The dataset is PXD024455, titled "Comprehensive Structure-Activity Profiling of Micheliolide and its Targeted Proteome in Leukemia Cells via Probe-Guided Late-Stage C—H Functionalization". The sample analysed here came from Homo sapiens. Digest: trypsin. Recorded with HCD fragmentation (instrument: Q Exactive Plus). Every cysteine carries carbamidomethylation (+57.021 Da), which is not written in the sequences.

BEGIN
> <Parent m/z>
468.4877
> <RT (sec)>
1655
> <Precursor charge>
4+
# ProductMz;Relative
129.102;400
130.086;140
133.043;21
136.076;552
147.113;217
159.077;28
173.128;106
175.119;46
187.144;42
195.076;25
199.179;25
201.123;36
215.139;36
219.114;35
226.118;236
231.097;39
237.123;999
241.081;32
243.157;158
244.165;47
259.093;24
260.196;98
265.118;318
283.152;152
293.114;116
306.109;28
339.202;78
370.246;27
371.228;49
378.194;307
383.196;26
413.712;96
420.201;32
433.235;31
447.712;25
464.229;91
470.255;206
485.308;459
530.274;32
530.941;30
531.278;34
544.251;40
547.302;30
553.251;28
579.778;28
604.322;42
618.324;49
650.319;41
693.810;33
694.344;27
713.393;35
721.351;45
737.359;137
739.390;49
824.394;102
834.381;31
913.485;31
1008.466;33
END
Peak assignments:
- y1, 147.113
- y2, 260.196
- y4, 485.308
- y4^2, 243.157
- y6, 713.393
- y13^2, 739.390
- b2, 265.118
- b9^2, 544.251
- b10^2, 579.778
- y1-18, 129.102
- y1-17, 130.086
- y3-18, 370.246
- y3-17, 371.228
- a2, 237.123
- p-17^4, 464.229
- internal PQ, 226.118
- internal EE-28, 231.097
- internal EE-18, 241.081
- internal EE, 259.093
- internal YE, 293.114
- internal PQL, 339.202
- imm. Y, 136.076
Peptide candidates: {"TYEEGLKHEANNPQLK": 0.99}
Molecular formula: C81H127N23O28
Theoretical neutral mass: 1869.9221 Da
Precursor error: -0.2 ppm
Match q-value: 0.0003
Protein's organism: Homo sapiens
Neutral mass: 1869.922 Da